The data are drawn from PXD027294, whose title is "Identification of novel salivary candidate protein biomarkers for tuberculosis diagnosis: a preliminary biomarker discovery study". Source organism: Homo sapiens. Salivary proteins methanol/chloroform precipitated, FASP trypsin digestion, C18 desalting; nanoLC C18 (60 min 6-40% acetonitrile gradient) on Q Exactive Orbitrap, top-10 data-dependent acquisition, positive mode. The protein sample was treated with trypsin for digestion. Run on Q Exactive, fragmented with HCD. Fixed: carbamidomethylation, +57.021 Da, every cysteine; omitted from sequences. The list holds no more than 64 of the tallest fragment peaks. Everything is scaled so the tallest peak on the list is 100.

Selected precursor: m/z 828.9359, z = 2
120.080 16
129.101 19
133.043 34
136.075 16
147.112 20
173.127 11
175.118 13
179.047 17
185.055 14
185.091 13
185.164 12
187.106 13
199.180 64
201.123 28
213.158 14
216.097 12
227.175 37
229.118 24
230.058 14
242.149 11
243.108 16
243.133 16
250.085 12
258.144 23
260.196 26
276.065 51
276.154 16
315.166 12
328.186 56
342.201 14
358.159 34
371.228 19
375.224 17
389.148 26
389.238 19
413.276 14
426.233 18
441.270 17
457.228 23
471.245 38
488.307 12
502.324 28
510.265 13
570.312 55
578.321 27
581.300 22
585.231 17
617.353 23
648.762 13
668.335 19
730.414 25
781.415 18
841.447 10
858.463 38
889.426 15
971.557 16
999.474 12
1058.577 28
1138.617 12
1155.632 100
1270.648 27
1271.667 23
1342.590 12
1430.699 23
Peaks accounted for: y1-H2O = 129.101; immonium C(cam) = 133.043; y1 = 147.112; a2 = 199.180; b2 = 227.175; y2-H2O = 258.144; y2 = 276.154; internal-IVE = 342.201; y3 = 375.224; internal-LCD = 389.148; internal-PSIQ = 426.233; y4 = 488.307; y10++ = 578.321; internal-PSIQNQ = 668.335; y6 = 730.414; y7-NH3 = 841.447; y7 = 858.463; y8 = 971.557; y9 = 1058.577; y10-NH3 = 1138.617; y10 = 1155.632; y11 = 1270.648; y12 = 1430.699
Putative IDs:
* ILCDPSIQNQIVEK: 0.99
PTMs: only the fixed ones
Molecular formula: C71H121N19O24S
Calculated mass: 1655.8553 Da
Matched intensity: 43%
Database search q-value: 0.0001
Observed mass: 1655.857 Da
Specificity: one end was not made by the enzyme